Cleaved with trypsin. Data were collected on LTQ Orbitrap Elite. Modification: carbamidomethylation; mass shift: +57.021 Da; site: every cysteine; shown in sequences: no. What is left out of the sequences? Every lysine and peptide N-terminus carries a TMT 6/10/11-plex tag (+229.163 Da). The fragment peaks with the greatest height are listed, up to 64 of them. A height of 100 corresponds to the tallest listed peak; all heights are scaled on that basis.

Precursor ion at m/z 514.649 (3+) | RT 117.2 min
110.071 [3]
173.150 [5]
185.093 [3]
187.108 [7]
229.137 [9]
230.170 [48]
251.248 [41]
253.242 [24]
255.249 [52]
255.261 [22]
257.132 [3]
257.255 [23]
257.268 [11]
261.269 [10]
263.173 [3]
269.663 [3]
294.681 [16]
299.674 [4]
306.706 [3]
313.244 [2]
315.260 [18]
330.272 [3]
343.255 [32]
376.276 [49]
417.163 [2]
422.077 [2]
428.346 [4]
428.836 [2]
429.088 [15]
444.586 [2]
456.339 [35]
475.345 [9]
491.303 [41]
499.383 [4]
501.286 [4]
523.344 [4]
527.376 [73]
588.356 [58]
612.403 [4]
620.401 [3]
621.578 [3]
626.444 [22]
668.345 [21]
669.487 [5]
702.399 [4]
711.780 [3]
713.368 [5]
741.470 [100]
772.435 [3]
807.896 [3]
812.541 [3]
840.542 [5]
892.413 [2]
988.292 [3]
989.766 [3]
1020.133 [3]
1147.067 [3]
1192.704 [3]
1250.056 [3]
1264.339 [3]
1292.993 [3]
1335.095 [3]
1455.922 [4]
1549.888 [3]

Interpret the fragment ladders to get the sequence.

The precursor at m/z 514.649 with charge 3+ has a neutral mass of 1540.925 Da.

y ladder (C-terminus first), start = water + proton (19.018):
y1 376.276: +357.258 = K(+229.16)
y2 491.303: +115.027 = D
y3 588.356: +97.053 = P
y4 702.399: +114.043 = N
Delta (MH+ - last y): 839.53 = unidentified residues

b ions, from the N-terminus, starting at a proton (1.007):
b1 343.255: +342.248 = L/I with the terminal +229.16
b2 456.339: +113.084 = L/I
b3 527.376: +71.037 = A
b4 626.444: +99.068 = V
b5 741.470: +115.026 = D
b6 840.542: +99.072 = V

Peptide: IIAVDVNPDK | calculated mass: 1540.923 Da. These steps cannot tell L from I.

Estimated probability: 99%
Interpreted peaks:
m/z 741.47: b5
m/z 527.38: b3
m/z 588.36: y3
m/z 376.28: y1
m/z 230.17: tag ion
m/z 491.30: y2
m/z 456.34: b2
m/z 343.26: b1
m/z 626.44: b4
m/z 315.26: a1
m/z 294.68: y3²⁺
m/z 840.54: b6
m/z 428.35: a2
m/z 499.38: a3
m/z 702.40: y4
m/z 812.54: a6